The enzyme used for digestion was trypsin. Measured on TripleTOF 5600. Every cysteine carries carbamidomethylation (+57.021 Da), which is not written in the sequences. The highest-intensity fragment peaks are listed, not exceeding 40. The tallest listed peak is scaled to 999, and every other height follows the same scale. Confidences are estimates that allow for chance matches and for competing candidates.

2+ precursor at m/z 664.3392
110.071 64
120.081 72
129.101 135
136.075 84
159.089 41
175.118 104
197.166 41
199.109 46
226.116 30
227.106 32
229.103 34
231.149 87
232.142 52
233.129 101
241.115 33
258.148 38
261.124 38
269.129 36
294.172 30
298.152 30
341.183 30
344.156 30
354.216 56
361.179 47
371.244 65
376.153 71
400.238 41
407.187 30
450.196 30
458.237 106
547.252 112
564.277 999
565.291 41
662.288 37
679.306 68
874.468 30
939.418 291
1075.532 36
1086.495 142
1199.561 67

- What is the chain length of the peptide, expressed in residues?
  10 residues.

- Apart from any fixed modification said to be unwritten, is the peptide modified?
  No reportable modification.

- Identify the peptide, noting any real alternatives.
  KLFPYDPYER
Estimated probability: 0.99
Next best: nothing close

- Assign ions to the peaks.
  175.12	y1
564.28	y4
679.31	y5
939.42	y7
1086.50	y8
1199.56	y9
450.20	y3-17
547.25	y4-17
662.29	y5-17
371.24	b3-18
233.13	internal PY-28
261.12	internal PY
376.15	internal PYD
120.08	immonium F
136.08	immonium Y